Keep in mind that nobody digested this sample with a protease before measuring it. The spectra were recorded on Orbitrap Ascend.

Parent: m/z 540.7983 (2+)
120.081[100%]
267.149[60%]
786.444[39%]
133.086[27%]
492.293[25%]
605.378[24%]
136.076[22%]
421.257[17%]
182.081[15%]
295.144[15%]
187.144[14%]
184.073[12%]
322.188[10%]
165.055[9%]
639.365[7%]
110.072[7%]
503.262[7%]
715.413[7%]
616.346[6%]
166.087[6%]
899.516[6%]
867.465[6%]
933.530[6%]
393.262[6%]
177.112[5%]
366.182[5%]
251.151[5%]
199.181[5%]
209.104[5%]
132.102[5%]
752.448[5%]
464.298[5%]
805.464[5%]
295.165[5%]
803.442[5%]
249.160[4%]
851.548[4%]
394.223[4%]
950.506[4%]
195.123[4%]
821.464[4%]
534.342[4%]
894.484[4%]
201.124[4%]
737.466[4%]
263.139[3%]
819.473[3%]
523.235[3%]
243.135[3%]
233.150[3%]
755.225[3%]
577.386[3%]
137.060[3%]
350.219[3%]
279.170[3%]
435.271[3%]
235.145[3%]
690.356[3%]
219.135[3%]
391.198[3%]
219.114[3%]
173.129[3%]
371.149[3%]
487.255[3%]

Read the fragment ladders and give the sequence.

With a charge of 2+, the precursor at m/z 540.7983 amounts to 1079.582 Da as a neutral molecule.

Series: y; read from: C-terminus; start: water plus a proton (19.018):
y1 182.081: +163.063 = Y
y2 295.165: +113.084 = L/I
y4 503.262: +208.097 = a mass that would fit A + H
y5 616.346: +113.084 = L/I
y6 715.413: +99.067 = V
From the end of the y ladder to the whole peptide (MH+): 365.18 = an unassigned stretch

b-ion ladder, read starting at the N-terminus, from a single proton (1.007):
b2 295.144: +294.137 = a gap consistent with F + F
b3 366.182: +71.038 = A
b? 899.516: +533.334 = an unassigned stretch
The last b ion falls 163.06 short of MH+ minus water, which corresponds to Y

Reading, N- to C-terminus: [gap 294.137]AVL[gap 208.097]LY (unresolved stretches are given as masses). Leu and Ile weigh the same, so both are written L.

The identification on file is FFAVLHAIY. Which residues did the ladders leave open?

- FF: calculated 294.137, observed 294.137
- HA: calculated 208.096, observed 208.097
Total: 1079.580 Da calculated, 1079.582 Da from the precursor.

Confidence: 99%
Fragment annotation: 110.072 -> imm. H; 120.081 -> imm. F; 136.076 -> imm. Y; 182.081 -> y1+; 209.104 -> int(HA); 219.114 -> int(FA); 251.151 -> int(LH); 267.149 -> a2+; 295.144 -> b2+; 295.165 -> y2+; 322.188 -> int(LHA); 350.219 -> int(VLH); 366.182 -> b3+; 421.257 -> int(AVLH); 435.271 -> int(LHAI); 503.262 -> y4+; 616.346 -> y5+; 715.413 -> y6+; 899.516 -> b8+